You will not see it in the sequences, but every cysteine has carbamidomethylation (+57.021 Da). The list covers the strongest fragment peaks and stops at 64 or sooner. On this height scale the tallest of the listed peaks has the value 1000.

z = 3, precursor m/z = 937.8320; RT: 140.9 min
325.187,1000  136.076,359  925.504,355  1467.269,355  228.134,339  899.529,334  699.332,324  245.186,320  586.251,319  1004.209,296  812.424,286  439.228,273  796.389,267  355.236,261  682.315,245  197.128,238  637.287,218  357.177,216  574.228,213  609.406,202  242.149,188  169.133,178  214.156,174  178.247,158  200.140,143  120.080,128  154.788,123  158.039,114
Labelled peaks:
136.08: immonium Y
200.14: a2+
228.13: b2+
245.19: y2+
325.19: internal INP
355.24: y3-H2O+
357.18: internal NEI
439.23: internal NPVQ
586.25: b5+
682.32: b6-NH3+
699.33: b6+
812.42: b7+
925.50: b8+
Call: NLDNEILLADSGYGQGEILINPVQIL
Match probability: 0.60
Precursor neutral mass: 2810.474 Da

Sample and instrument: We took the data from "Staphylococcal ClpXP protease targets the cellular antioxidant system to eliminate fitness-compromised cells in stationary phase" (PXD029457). This sample is of Staphylococcus aureus origin. The proteins had been digested by trypsin. Source instrument: Orbitrap Fusion Lumos.